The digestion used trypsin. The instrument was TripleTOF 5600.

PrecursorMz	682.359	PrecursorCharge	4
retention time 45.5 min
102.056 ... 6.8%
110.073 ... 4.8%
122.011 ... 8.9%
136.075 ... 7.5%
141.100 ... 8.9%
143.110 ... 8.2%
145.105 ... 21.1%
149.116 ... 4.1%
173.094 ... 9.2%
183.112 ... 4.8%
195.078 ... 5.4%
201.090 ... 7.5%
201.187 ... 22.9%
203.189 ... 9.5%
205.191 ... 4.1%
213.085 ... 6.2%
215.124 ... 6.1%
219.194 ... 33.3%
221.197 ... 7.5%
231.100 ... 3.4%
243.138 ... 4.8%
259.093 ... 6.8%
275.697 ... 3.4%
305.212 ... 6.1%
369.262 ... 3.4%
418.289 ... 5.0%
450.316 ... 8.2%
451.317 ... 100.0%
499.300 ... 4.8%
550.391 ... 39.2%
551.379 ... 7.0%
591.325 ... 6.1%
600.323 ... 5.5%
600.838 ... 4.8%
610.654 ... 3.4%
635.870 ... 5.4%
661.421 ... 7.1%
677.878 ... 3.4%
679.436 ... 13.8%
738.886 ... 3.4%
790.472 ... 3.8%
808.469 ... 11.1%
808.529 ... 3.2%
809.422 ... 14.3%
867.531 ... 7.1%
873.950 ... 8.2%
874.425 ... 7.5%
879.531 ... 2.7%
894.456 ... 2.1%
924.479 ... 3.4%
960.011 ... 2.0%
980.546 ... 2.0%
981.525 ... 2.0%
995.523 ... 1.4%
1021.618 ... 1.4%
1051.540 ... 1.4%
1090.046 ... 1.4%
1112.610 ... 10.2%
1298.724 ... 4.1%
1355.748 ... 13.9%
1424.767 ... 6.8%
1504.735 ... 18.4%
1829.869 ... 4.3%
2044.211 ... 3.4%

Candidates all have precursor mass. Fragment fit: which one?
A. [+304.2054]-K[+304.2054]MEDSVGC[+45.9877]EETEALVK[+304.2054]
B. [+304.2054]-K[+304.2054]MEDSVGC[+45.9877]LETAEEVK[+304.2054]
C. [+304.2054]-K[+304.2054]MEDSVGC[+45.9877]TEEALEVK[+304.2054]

The answer is B, [+304.2054]-K[+304.2054]MEDSVGC[+45.9877]LETAEEVK[+304.2054]. Ion types: b and y; matched: 10 for A, 16 for B and 11 for C.

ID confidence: 0.99
Peaks accounted for: 451.317: y1 +K[+304.2054]; 550.391: y2 +V; 275.697: y2++; 679.436: y3 +E; 808.469: y4 +E; 980.546: y6 +TA; 369.262: b1++ +[+304.2054]-K[+304.2054]; 499.300: b3++ +ME; 1112.610: b4 +D; 600.323: b5++ +S; 1298.724: b6 +V; 1355.748: b7 +G; 1504.735: b8 +C[+45.9877]; 809.422: b9++ +L; 873.950: b10++ +E; 924.479: b11++ +T; 661.421: y3-H2O; 790.472: y4-H2O; 591.325: b5-H2O++; 1829.869: b11-H2O; 173.094: internal-TA; 259.093: internal-EE; 102.056: Imm-E; 305.212: tag ion